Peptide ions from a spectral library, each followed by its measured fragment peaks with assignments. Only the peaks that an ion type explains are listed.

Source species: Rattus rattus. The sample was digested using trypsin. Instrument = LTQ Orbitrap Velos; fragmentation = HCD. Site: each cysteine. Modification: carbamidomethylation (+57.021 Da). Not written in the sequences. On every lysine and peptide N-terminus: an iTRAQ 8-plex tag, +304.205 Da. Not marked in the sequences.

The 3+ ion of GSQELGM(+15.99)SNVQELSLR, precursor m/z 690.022
picco 101.071: 10 <imm Q>;
picco 102.055: 16 <imm E>;
picco 158.093: 10 <y1-17>;
picco 173.129: 10 <internal LS-28>;
picco 175.119: 42 <y1>;
picco 201.124: 8 <internal LS>;
picco 202.082: 11 <internal SN>;
picco 205.065: 10 <internal GM(+15.99)>;
picco 258.109: 14 <internal QE>;
picco 271.177: 9 <y2-17>;
picco 288.204: 10 <y2>;
picco 305.211: 8 <cleaved tag>;
picco 362.232: 34 <b1>;
picco 375.236: 27 <y3>;
picco 421.269: 7 <a2>;
picco 431.253: 18 <b2-18>;
picco 449.264: 23 <b2>;
picco 488.320: 31 <y4>;
picco 549.327: 12 <a3>;
picco 559.311: 15 <b3-18>;
picco 577.322: 50 <b3>;
picco 617.362: 28 <y5>;
picco 678.371: 27 <a4>;
picco 706.366: 100 <b4>;
picco 728.398: 16 <y6-17>;
picco 745.422: 43 <y6>;
picco 791.456: 7 <a5>;
picco 819.451: 21 <b5>;
picco 844.491: 19 <y7>;
picco 876.471: 33 <b6>;
picco 958.533: 12 <y8>;
picco 1045.562: 14 <y9>;
picco 1185.624: 8 <y11-64>
Conf.: confident, 99%